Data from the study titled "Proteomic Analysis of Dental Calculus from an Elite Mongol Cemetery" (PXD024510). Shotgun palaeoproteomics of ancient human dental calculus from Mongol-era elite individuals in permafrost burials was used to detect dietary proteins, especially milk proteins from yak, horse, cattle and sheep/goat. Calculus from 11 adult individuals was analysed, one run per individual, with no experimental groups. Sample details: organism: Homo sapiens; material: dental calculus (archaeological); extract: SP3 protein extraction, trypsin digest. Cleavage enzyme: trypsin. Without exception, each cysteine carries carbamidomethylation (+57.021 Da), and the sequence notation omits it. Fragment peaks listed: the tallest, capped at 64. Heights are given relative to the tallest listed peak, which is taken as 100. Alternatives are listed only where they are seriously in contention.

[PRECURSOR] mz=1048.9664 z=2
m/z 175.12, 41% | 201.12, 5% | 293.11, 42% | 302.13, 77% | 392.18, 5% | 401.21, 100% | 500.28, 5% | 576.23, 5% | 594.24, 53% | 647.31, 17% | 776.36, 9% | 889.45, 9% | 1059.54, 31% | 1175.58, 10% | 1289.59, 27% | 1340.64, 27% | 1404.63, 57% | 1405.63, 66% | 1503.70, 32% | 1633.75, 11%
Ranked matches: {"SDVYEVDDDGLLQ[Deamidated]M[Oxidation]VPER": "99%"}
Monoisotopic mass: 2095.9256 Da | Error: -3.5 ppm | Backbone bonds with an ion: 11 of 17 | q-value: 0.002 | Order not shown by the fragments: S1-V3, Y4-E5, G10-L11, P16-E17
Fragment ions: 175.12 -> y_1, 401.21 -> y_3, 500.28 -> y_4, 647.31 -> y_5, 776.36 -> y_6, 889.45 -> y_7, 1059.54 -> y_9, 1289.59 -> y_11, 1404.63 -> y_12, 1503.70 -> y_13, 302.13 -> b_3, 594.24 -> b_5, 576.23 -> b_5-18, 293.11 -> internal YE, 392.18 -> internal VYE, 1405.63 -> y_12+i